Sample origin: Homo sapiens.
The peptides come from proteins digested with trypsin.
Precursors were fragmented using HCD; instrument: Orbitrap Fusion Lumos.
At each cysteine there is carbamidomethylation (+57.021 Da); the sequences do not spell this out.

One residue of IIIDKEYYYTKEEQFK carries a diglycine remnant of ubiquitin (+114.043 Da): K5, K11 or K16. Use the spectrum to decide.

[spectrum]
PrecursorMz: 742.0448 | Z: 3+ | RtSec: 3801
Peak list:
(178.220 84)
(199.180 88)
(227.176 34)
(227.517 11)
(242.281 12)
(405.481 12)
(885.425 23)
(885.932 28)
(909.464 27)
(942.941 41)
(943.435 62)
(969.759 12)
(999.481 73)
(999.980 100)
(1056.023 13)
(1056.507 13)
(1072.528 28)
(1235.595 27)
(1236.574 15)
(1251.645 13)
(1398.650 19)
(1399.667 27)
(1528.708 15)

When tested against y_7 at 909.464, y_8 at 1072.528 and y_9 at 1235.595, the placement at K5 holds and the placement at K11 does not. The signal assigned to y_7 at 909.464, y_8 at 1072.528 and y_9 at 1235.595 is compatible with K5 and not with K16. site: K5 | peptide: IIIDK(gg)EYYYTKEEQFK.

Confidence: very high, 99%
Fragment matches: 199.180 a_2, 227.176 b_2, 885.425 y_12 2+, 885.932 y_12 2+ M+1, 909.464 y_7, 942.941 y_13 2+, 943.435 y_13 2+ M+1, 999.481 y_14 2+, 999.980 y_14 2+ M+1, 1056.023 y_15 2+, 1072.528 y_8, 1235.595 y_9, 1398.650 y_10, 1399.667 b_10-NH3